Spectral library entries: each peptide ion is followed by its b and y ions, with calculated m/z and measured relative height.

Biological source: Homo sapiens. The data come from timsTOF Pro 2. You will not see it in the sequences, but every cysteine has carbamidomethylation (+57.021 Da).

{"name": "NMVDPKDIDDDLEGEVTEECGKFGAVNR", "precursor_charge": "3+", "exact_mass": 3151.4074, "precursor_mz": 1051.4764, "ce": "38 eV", "productMz": [345.159, 516.289, 663.357, 947.952, 1062.979, 1072.962, 1120.492, 1266.590, 1347.122], "RelativeIntensity": [21, 21, 100, 28, 26, 49, 89, 74, 98], "label": ["b3", "y5", "y6", "y17^2+", "y19^2+", "b19^2+", "y20^2+", "y11", "y24^2+"]}

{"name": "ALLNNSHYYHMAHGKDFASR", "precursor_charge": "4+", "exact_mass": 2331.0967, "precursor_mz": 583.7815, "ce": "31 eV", "productMz": [262.151, 390.704, 480.257, 494.752, 560.272, 595.283, 628.801, 723.378, 780.400, 791.865, 917.459, 960.932, 988.496, 1256.595], "RelativeIntensity": [64, 72, 41, 12, 11, 100, 84, 10, 12, 51, 10, 12, 10, 14], "label": ["y2", "y7^2+", "y4", "y9^2+", "y10^2+", "y5", "y11^2+", "y6", "y7", "y13^2+", "y8", "y16^2+", "y9", "y11"]}

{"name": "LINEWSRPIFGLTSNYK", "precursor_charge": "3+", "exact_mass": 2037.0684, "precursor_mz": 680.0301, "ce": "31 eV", "productMz": [227.175, 310.176, 341.218, 424.219, 450.240, 470.261, 498.767, 511.251, 612.299, 628.843, 648.359, 656.340, 691.875, 782.404, 784.915, 849.436, 899.473, 906.457, 929.473, 962.999, 1109.610, 1139.609], "RelativeIntensity": [66, 67, 100, 58, 77, 23, 55, 36, 50, 11, 13, 11, 49, 38, 26, 84, 30, 94, 13, 21, 55, 11], "label": ["b2", "y2", "b3", "y3", "b7^2+", "b4", "b8^2+", "y4", "y5", "b10^2+", "y11^2+", "b5", "y12^2+", "y7", "y13^2+", "y14^2+", "b7", "y15^2+", "y8", "y16^2+", "b9", "y10"]}

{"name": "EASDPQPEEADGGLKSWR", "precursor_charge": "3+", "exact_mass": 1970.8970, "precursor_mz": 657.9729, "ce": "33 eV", "productMz": [402.230, 576.325, 628.257, 672.831, 785.386, 886.416, 918.479, 989.516, 1118.559, 1344.654], "RelativeIntensity": [65, 16, 100, 52, 13, 58, 58, 57, 51, 32], "label": ["y7^2+", "y4", "b6", "y12^2+", "y14^2+", "y16^2+", "y8", "y9", "y10", "y12"]}

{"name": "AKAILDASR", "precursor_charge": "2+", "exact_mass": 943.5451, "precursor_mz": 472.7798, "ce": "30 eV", "productMz": [271.176, 333.188, 448.215, 561.299, 674.383, 745.420, 770.441], "RelativeIntensity": [23, 21, 39, 100, 39, 79, 44], "label": ["b3", "y3", "y4", "y5", "y6", "y7", "b8"]}